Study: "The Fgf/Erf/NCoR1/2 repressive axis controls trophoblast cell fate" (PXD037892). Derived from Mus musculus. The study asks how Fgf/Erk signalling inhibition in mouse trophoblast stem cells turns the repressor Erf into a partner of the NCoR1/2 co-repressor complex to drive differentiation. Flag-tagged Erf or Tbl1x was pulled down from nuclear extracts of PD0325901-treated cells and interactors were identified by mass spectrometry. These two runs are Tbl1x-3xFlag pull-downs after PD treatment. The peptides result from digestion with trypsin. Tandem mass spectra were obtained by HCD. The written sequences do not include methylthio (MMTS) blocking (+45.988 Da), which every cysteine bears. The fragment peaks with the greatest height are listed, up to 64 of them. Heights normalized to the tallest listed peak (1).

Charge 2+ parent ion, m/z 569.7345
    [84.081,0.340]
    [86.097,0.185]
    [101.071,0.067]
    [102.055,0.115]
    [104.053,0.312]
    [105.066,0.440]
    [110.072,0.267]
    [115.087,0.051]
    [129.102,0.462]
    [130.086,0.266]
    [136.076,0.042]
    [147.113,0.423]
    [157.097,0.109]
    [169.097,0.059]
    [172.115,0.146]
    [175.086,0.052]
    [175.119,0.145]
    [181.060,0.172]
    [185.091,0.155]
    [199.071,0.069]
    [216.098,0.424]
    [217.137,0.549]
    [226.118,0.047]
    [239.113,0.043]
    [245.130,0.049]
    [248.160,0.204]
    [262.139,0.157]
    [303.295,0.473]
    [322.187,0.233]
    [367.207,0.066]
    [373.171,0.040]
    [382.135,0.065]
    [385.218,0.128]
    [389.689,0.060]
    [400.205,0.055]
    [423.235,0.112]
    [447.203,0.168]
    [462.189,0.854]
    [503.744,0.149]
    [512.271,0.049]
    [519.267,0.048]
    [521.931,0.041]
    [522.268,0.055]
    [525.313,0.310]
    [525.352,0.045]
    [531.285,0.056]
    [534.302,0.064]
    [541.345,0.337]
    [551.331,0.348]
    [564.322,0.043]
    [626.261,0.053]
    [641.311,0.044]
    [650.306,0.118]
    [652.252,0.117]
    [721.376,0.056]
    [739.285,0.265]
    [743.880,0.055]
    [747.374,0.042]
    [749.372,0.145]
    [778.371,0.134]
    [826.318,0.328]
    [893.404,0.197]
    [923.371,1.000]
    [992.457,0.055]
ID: SQPSSGSSPCR (0.99)
Mods: only the fixed ones
Theoretical neutral mass: 1137.4543 Da
Explained intensity: 28%
Bond coverage: 5 of 10
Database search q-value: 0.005
Species: Mus musculus
Identified fragments: 101.071 Q immonium; 175.119 y1; 199.071 b2-NH3; 216.098 b2; 462.189 y9++; 652.252 y6; 739.285 y7; 826.318 y8; 923.371 y9